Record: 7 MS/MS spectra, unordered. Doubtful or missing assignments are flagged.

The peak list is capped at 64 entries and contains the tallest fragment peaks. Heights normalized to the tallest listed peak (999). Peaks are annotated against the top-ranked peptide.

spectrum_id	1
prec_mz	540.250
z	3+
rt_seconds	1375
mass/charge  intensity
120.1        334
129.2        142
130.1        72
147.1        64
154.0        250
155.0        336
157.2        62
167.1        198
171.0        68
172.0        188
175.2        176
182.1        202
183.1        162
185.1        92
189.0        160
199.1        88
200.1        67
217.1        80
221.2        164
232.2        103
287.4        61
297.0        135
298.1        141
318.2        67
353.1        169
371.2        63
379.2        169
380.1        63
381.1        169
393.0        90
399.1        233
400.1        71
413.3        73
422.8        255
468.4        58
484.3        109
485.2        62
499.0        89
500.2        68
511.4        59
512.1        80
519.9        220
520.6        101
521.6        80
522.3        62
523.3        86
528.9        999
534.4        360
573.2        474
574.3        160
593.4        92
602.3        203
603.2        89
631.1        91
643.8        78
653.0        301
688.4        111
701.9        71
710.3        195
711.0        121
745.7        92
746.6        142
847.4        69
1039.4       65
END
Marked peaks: [(175.2, "y1+"), (232.2, "y2+"), (379.2, "y3+"), (573.2, "y4+"), (688.4, "y5+"), (422.8, "y6++"), (528.9, "y8++"), (353.1, "y8+++"), (602.3, "y9++"), (653.0, "y10++"), (710.3, "y11++"), (745.7, "y12++"), (157.2, "y1-H2O+"), (1039.4, "y8-NH3+"), (519.9, "y8-H2O++"), (593.4, "y9-H2O++"), (643.8, "y10-H2O++"), (182.1, "b2-H2O+"), (297.0, "b3-H2O+"), (298.1, "b3-NH3+"), (399.1, "b4-NH3+"), (172.0, "a2+"), (534.4, "precursor-H2O+++"), (120.1, "F immonium"), (400.1, "b4-NH3+ iso1"), (574.3, "y4+ iso1")]
Candidate sequences:
1) QADTFPDRDH[Carbamidomethyl]FGR [0.85]
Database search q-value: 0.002 | Order not shown by the fragments: P6-D7

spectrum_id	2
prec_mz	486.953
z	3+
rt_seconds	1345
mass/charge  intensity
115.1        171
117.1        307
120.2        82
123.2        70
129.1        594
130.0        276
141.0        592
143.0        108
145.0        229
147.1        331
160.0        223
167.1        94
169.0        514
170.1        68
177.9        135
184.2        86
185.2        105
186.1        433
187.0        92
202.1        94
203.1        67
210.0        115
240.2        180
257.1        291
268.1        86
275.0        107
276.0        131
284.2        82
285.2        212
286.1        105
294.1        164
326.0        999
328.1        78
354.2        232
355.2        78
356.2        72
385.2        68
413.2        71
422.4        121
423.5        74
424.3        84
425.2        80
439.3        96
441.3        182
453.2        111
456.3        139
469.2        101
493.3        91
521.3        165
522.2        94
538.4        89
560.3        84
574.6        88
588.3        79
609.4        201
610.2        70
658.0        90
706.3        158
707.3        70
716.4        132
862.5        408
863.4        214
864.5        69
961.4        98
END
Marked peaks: [(147.1, "y1+"), (275.0, "y2+"), (422.4, "y3+"), (521.3, "y4+"), (706.3, "y5+"), (862.5, "y7+"), (961.4, "y8+"), (538.4, "y9++"), (609.4, "y11++"), (658.0, "y12++"), (145.0, "b2+"), (328.1, "b8++"), (129.1, "y1-H2O+"), (257.1, "y2-H2O+"), (117.1, "a2+"), (120.2, "F immonium"), (707.3, "y5+ iso1"), (863.4, "y7+ iso1")]
Candidate sequences:
1) GSPAANVGVK[Carbamidomethyl]VFKK [0.75]

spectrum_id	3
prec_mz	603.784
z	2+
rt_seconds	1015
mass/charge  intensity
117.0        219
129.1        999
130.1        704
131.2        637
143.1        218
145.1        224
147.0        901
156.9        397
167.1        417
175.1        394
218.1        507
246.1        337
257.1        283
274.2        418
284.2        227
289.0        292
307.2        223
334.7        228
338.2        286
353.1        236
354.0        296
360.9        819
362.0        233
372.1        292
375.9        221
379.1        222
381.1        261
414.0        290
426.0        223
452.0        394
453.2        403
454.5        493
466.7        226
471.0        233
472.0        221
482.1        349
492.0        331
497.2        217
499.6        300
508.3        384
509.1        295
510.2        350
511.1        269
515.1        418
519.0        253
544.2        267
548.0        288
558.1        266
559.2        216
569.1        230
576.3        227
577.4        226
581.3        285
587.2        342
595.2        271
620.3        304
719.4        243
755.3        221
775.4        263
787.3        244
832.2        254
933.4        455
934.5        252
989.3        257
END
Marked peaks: [(147.0, "y1+"), (218.1, "y2+"), (289.0, "y3+"), (581.3, "y5+"), (775.4, "y6+"), (832.2, "y7+"), (933.4, "y8+"), (274.2, "b2+"), (755.3, "b6+"), (989.3, "b8+"), (129.1, "y1-H2O+"), (246.1, "a2+"), (934.5, "y8+ iso1")]
Candidate sequences:
1) LC[Carbamidomethyl]TGH[Carbamidomethyl]EYAAK [0.60]
2) LC[Carbamidomethyl]TGHE[Carbamidomethyl]YAAK [0.10]
Positional isomers that this scan does not fully resolve.

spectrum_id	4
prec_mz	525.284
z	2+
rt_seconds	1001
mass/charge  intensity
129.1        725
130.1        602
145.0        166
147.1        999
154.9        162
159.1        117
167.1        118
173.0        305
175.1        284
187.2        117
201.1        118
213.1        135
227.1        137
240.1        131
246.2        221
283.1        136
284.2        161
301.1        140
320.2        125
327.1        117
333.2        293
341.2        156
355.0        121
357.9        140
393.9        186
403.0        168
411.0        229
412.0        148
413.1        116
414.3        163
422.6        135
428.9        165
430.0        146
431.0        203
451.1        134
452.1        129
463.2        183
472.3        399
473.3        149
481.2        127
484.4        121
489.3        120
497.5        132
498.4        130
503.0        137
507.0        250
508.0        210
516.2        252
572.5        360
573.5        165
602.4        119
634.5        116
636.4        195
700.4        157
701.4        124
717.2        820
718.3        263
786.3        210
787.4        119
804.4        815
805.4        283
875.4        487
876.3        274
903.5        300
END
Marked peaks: [(147.1, "y1+"), (246.2, "y2+"), (333.2, "y3+"), (636.4, "y6+"), (145.0, "b1+"), (301.1, "b2+"), (414.3, "b3+"), (602.4, "b5+"), (717.2, "b6+"), (804.4, "b7+"), (903.5, "b8+"), (129.1, "y1-H2O+"), (283.1, "b2-H2O+"), (284.2, "b2-NH3+"), (786.3, "b7-H2O+"), (718.3, "b6+ iso1"), (805.4, "b7+ iso1")]
Candidate sequences:
1) [Carbamidomethyl]-SRLTSDSVK [0.85]
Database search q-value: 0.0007 | Protein's organism: Rattus norvegicus | Order not shown by the fragments: T4-S5

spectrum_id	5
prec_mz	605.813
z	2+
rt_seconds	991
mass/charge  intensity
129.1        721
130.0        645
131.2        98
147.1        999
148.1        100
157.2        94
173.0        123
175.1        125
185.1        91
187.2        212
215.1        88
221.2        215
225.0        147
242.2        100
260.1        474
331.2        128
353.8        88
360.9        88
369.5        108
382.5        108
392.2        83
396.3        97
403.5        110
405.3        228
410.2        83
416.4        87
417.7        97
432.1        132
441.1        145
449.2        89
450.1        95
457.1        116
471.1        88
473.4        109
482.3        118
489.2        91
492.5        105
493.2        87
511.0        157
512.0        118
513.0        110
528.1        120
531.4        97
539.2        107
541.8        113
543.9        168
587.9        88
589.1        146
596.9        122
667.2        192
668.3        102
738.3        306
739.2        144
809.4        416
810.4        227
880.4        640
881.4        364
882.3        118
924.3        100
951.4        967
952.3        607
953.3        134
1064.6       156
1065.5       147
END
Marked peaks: [(147.1, "y1+"), (260.1, "y2+"), (331.2, "y3+"), (473.4, "y5+"), (541.8, "y10++"), (410.2, "b4+"), (539.2, "b5+"), (667.2, "b6+"), (738.3, "b7+"), (809.4, "b8+"), (880.4, "b9+"), (951.4, "b10+"), (242.2, "y2-H2O+"), (129.1, "b2+ or y1-H2O+"), (392.2, "b4-H2O+ or y8-H2O++"), (1064.6, "b11+ or y10-H2O+"), (596.9, "precursor-H2O++"), (668.3, "b6+ iso1"), (739.2, "b7+ iso1"), (810.4, "b8+ iso1"), (881.4, "b9+ iso1"), (952.3, "b10+ iso1")]
Candidate sequences:
1) GASH[Carbamidomethyl]EQAAAALK [0.55]
2) [Carbamidomethyl]-GASHEQAAAALK [0.10]
Positional isomers that this scan does not fully resolve.

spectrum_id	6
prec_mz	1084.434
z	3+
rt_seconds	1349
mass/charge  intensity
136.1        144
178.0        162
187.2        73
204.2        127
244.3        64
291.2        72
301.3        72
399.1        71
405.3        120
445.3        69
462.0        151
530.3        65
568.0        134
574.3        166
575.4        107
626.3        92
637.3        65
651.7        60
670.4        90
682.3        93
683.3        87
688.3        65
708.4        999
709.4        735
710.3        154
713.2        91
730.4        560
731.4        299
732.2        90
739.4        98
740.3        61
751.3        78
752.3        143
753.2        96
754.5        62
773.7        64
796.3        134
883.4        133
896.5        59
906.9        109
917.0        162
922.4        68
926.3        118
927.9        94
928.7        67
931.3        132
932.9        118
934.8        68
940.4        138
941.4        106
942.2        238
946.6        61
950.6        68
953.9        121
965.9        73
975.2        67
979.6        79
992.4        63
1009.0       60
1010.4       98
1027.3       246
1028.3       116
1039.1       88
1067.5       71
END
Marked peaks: [(204.2, "y2+"), (291.2, "y3+"), (405.3, "y5+"), (739.4, "y9+"), (796.3, "y10+"), (940.4, "y12+"), (1027.3, "y13+"), (946.6, "y23++"), (568.0, "b7+"), (637.3, "b16++"), (187.2, "y2-NH3+"), (445.3, "y6-NH3+"), (922.4, "y12-H2O+"), (1010.4, "y13-NH3+"), (682.3, "y8+ or b9+"), (883.4, "y11+ or b12+"), (136.1, "Y immonium"), (740.3, "y9+ iso1"), (941.4, "y12+ iso1"), (1028.3, "y13+ iso1")]
Candidate sequences:
1) [Formyl]-GGSGGSHGGGSGFGGESGGSYGGGEEASGSGGGYGGGSGK [0.15]
2) GGS[Formyl]GGSHGGGSGFGGESGGSYGGGEEASGSGGGYGGGSGK [0.10]
3) GGSGGS[Formyl]HGGGSGFGGESGGSYGGGEEASGSGGGYGGGSGK [0.10]
Positional isomers that this scan does not fully resolve.

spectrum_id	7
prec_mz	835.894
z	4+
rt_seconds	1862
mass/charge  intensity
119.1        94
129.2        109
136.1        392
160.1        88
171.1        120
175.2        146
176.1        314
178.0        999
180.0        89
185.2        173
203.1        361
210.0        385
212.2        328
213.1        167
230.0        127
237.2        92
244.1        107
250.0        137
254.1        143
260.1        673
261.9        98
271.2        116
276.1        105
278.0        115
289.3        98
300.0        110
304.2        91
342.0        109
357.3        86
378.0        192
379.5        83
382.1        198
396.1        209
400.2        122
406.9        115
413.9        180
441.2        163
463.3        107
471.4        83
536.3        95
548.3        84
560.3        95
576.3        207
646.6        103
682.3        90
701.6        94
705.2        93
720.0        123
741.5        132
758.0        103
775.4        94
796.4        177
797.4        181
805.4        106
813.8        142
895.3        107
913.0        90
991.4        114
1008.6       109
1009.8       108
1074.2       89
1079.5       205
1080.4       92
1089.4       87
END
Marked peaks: [(175.2, "y1+"), (304.2, "y2+"), (441.2, "y3+"), (682.3, "y5+"), (796.4, "y6+"), (895.3, "y7+"), (1008.6, "y8+"), (1079.5, "y9+"), (1009.8, "y16++"), (171.1, "b2+"), (400.2, "b4+"), (536.3, "y4-H2O+"), (254.1, "b3-H2O+"), (382.1, "b4-H2O+"), (244.1, "a3+"), (136.1, "Y immonium"), (1080.4, "y9+ iso1")]
Candidate sequences:
1) LGTQPDSGSSTYQENYEQM[Oxidation]KALVNQLHER with an M+1 precursor [0.65]
2) LGTQPDSGSSTYQEN[Deamidated]YEQM[Oxidation]KALVNQLHER [0.15]
Either deamidation, or the instrument picked a heavier isotope.
Protein's organism: Rattus norvegicus

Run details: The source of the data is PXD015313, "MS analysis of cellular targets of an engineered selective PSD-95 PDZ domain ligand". Source organism: Rattus norvegicus. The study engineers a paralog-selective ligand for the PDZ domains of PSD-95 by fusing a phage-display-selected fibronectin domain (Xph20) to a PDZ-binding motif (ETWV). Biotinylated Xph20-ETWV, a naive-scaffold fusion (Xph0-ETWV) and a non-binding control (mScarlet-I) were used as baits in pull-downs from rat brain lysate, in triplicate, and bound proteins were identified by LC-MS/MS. Proteins were subjected to digestion with trypsin. Data were collected with HCD fragmentation on Orbitrap Fusion Lumos. Fragments were measured at unit resolution, so match them within 0.5 m/z.